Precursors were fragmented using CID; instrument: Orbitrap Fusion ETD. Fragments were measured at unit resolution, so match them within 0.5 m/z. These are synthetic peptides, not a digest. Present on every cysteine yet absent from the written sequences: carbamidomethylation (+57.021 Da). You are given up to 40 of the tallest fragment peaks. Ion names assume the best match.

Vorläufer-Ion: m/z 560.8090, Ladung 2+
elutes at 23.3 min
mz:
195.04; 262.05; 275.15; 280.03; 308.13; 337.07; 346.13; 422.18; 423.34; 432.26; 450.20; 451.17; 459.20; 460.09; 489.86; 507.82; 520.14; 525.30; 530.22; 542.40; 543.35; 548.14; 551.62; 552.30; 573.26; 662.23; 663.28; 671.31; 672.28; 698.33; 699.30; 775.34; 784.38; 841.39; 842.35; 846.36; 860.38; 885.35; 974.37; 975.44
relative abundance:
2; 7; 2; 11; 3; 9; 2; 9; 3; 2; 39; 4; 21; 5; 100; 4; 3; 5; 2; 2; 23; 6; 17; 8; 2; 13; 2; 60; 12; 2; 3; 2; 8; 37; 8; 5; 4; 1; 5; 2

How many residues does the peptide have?
11 residues in total.

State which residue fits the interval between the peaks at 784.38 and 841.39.
Taking the difference yields 57.01, in agreement with glycine (G), residue mass 57.02.

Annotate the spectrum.
y(2) +QK at 275.15; y(3) +A at 346.13; y(4) +L at 459.20; y(6) +PD at 671.31; y(7) +I at 784.38; y(8) +G at 841.39; y(9) 2+ +H at 489.86; y(10) 2+ +A at 525.30; b(3) +AAH at 280.03; b(4) +G at 337.07; b(5) +I at 450.20; b(7) +PD at 662.23; b(8) +L at 775.34; b(9) +A at 846.36; b(10) +Q at 974.37; b(3)-H2O at 262.05; a(5) at 422.18; prec-H2O 2+ at 551.62; b(5) isotope at 451.17; y(4) isotope at 460.09; b(7) isotope at 663.28; y(6) isotope at 672.28; y(8) isotope at 842.35; b(10) isotope at 975.44

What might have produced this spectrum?
AAHGIPDLAQK
Conf.: 0.99